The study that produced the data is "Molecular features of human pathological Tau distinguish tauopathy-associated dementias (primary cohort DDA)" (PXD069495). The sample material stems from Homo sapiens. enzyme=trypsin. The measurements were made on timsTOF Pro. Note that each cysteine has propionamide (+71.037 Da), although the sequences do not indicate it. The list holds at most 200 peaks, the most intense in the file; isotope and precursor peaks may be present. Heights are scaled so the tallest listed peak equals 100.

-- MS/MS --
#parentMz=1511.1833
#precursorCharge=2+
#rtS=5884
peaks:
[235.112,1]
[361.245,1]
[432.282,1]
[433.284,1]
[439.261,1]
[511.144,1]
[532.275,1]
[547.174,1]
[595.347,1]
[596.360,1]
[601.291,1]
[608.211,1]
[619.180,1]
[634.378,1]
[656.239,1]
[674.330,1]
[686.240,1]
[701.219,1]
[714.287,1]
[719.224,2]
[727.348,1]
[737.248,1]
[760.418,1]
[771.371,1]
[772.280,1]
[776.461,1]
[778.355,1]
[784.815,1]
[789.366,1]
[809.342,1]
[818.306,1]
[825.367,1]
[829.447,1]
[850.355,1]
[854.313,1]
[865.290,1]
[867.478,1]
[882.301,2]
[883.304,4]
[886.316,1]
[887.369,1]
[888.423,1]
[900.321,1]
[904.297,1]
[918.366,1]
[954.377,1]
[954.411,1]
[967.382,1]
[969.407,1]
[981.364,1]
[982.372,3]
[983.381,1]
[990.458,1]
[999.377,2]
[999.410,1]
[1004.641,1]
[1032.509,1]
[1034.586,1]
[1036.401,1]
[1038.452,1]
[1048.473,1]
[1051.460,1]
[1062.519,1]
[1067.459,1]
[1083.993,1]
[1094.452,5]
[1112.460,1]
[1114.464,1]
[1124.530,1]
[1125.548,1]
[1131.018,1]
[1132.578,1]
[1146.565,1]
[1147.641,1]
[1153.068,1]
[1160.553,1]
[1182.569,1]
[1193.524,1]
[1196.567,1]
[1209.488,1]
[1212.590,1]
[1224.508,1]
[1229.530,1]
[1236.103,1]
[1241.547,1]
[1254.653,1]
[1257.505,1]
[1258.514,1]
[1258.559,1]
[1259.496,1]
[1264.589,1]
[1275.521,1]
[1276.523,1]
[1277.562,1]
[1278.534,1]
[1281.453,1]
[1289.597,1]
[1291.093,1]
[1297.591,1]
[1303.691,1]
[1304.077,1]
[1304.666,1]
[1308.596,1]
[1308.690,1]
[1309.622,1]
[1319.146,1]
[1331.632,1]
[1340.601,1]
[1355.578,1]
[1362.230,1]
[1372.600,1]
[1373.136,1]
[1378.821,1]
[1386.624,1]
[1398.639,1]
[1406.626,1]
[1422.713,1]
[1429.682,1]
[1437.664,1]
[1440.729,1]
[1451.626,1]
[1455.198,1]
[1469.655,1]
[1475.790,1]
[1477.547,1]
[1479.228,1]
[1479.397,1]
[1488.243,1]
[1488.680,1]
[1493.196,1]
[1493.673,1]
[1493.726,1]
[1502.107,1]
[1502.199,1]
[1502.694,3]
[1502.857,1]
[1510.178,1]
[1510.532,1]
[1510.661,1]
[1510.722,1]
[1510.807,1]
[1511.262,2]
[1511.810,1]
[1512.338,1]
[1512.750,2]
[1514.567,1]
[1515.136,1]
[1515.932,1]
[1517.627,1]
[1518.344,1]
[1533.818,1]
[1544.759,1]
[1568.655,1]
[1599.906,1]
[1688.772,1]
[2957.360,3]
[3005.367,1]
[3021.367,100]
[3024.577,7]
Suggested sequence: EPSM[Oxidation]M[Oxidation]EYVLYPLDLYNDSAYYALTK
Confidence in the match: low
Precursor neutral mass: 3020.352 Da
Fragment assignments: 361.245 y_3; 432.282 y_4; 595.347 y_5; 608.211 b_5; 719.224 b_6-H2O; 737.248 b_6; 829.447 y_7; 882.301 b_7-H2O; 900.321 b_7; 981.364 b_8-H2O; 999.377 b_8; 1094.452 b_9-H2O; 1112.460 b_9; 1257.505 b_10-H2O; 1258.514 b_10-H2O isotope; 1275.521 b_10; 1308.596 y_11; 1372.600 b_11; 1437.664 y_24-H2O++; 1502.199 p-H2O++; 1502.694 p-NH3++; 3021.367 p